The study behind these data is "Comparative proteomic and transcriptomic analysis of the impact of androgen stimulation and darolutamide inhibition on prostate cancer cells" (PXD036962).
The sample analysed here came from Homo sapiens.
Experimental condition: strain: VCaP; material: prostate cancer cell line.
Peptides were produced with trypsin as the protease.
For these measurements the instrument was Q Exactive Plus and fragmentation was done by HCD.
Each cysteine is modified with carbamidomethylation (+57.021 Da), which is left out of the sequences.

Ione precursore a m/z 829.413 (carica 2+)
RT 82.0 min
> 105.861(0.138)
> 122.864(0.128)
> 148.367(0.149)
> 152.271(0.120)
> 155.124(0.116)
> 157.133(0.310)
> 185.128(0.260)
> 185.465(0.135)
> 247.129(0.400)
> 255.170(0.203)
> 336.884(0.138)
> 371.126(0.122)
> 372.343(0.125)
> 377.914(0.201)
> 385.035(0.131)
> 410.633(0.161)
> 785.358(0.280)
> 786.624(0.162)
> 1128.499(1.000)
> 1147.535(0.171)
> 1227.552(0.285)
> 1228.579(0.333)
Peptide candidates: {"[Formyl]-IEQKEELDDVIALD": "doubtful, 35%"}
Explained peaks: 247.129 [y2], 785.358 [b6], 1128.499 [b9], 1227.552 [b10]